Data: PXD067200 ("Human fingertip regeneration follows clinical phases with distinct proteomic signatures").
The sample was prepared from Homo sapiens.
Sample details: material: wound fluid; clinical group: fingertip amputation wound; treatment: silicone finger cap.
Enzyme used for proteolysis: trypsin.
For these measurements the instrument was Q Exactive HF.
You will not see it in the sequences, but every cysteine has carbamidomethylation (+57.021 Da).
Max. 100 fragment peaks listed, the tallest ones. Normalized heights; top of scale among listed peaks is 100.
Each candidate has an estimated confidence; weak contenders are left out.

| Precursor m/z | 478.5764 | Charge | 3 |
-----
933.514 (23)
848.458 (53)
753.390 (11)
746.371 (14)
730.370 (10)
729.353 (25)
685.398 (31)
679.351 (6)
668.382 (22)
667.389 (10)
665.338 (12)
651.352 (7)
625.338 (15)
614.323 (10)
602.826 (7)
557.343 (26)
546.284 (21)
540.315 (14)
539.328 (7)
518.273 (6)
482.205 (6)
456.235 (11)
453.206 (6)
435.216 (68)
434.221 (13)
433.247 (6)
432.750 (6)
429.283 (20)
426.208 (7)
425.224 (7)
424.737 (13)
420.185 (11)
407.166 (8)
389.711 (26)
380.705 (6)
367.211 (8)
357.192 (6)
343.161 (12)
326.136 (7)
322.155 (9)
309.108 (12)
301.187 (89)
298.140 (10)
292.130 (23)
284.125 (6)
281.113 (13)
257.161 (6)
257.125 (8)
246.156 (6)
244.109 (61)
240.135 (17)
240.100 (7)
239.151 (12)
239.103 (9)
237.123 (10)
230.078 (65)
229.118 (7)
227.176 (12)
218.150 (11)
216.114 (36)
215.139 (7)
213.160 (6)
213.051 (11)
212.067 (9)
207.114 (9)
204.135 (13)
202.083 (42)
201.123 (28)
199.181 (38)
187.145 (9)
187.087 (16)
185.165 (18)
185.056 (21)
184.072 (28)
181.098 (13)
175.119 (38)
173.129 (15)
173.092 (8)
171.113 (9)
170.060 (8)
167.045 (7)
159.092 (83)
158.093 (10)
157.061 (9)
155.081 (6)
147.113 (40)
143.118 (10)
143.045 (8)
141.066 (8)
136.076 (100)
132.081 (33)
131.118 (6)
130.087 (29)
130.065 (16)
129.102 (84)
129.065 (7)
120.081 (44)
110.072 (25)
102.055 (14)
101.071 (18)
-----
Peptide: NDLGWYQQKPGK
Confidence in the match: 99%
Mods: none; Precursor error: -1.8 ppm; Share of listed intensity explained: 43%; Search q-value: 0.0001; Stretches of unproven order: N1-D2, G4-W5
Ion assignments:
imm Q 101.071
y1-18 129.102
y1-17 130.087
imm Y 136.076
y1 147.113
imm W 159.092
a2 202.083
y2 204.135
b2-18 212.067
b2-17 213.051
b2 230.078
y3 301.187
b3-17 326.136
b3 343.161
internal LGW 357.192
internal YQQ 420.185
y7^2 424.737
y4 429.283
y5-17 540.315
y9^2 546.284
y5 557.343
y10^2 602.826
y6-17 668.382
y6 685.398
y7 848.458